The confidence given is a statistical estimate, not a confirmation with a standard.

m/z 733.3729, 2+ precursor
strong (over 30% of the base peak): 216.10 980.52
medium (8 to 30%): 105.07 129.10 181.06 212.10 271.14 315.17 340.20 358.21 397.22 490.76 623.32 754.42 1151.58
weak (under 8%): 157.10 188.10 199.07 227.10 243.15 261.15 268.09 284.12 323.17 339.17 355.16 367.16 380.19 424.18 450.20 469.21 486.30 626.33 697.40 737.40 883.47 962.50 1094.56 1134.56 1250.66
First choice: SQVGNPEGPNKPNK (99%)
Calculated monoisotopic mass: 1464.7321 Da | Backbone bonds with an ion: 10 of 13 | Taxon: Neurospora crassa
Fragment annotation: {"129.10": "y1-H2O", "157.10": "int. VG", "188.10": "a2", "199.07": "b2-NH3", "212.10": "int. NP", "216.10": "b2", "227.10": "int. PE", "243.15": "y2-H2O", "261.15": "y2", "271.14": "int. VGN", "284.12": "int. PEG", "315.17": "b3", "340.20": "y3-H2O", "355.16": "b4-NH3", "358.21": "y3", "397.22": "int. GPNK", "469.21": "b5-NH3", "486.30": "y4", "490.76": "y9²⁺", "623.32": "int. PEGPNK", "697.40": "y6", "737.40": "y7-NH3", "754.42": "y7", "883.47": "y8", "962.50": "y9-H2O", "980.52": "y9", "1094.56": "y10", "1134.56": "y11-NH3", "1151.58": "y11", "1250.66": "y12"}

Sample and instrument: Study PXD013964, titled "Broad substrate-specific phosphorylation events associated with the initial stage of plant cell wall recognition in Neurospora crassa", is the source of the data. This sample is of Neurospora crassa origin. Conditions of this sample: strain: FGSC 2489; genotype: wild type; medium: Vogel's salts, pre-grown on 2% sucrose; treatment: D-galacturonic acid + L-rhamnose; dose: 1 mM each; time: 2 minute. The protease used was trypsin. Spectra from Q Exactive.